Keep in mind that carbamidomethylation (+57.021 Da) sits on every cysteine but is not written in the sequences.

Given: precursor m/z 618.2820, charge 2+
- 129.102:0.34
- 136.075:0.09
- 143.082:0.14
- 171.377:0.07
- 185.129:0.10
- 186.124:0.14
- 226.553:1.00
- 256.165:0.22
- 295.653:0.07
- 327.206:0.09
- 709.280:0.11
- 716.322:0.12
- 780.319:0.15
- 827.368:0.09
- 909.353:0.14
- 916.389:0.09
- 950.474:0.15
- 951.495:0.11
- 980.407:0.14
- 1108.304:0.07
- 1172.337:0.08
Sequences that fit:
* AALAEANGDM[Oxidation]EK 90%
Formula: C49H82N14O21S
Theoretical neutral mass: 1234.5500 Da
Error: -0.4 ppm
Matched intensity: 41%
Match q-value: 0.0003
Order taken from the database: N7-K12
Peak assignments:
129.102: y1-H2O
143.082: b2
256.165: b3
327.206: b4
709.280: y6
716.322: y7-CH4SO
780.319: y7
909.353: y8
980.407: y9

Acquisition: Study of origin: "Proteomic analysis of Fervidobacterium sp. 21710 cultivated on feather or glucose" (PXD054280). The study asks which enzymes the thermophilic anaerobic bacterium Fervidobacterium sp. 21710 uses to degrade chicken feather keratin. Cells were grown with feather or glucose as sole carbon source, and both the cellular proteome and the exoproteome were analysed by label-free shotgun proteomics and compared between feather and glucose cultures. Digested with trypsin. The mass spectrometer was Orbitrap Exploris 480.